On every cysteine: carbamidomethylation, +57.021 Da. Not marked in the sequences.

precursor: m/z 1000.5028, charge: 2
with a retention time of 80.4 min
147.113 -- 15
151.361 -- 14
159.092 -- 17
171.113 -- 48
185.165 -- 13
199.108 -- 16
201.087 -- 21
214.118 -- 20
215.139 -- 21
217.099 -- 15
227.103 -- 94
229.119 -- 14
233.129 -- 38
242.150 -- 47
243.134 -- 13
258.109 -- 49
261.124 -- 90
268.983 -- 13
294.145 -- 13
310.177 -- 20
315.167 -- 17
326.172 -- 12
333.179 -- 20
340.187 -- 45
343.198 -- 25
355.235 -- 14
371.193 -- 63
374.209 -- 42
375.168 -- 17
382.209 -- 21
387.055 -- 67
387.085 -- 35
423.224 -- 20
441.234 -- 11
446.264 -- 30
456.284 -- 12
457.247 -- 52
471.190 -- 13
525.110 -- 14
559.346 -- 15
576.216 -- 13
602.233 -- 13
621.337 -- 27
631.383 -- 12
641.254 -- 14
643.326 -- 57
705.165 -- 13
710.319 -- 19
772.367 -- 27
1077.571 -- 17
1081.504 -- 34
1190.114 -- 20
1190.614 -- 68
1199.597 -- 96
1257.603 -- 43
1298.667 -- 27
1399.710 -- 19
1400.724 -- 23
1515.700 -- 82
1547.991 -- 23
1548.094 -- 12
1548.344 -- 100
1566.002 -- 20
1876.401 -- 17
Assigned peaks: y1 147.113; y3 333.179; y4 446.264; y5 559.346; y10 1199.597; y11 1298.667; y12 1399.710; y3-H2O 315.167; b4-NH3 471.190; y12 isotope 1400.724
Peptide call: FNPEITVSDYFQIIEGK, 90%
PTMs: none
Molecular formula: C93H138N20O29
Theoretical neutral mass: 1998.9939 Da
Mass error: -1.4 ppm
Intensity explained: 14%
Measured neutral mass: 1998.991 Da
Stretches of unproven order: F1-I5, S8-Q12, E15-G16
Probable co-eluting peptide: LGAEISAIDEDIEWFYK, 2+, precursor 999.99. Ions: b2 171.113; b3 242.150; y2 310.177; b4 371.193; y3 457.247; y4 643.326; y5 772.367; y12 1515.700

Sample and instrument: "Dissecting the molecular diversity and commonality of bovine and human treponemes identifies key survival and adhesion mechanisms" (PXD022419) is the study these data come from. Recorded for this sample: organism: Treponema phagedenis; material: cell pellet. Enzymatic digestion was performed using trypsin. Acquired on Q Exactive.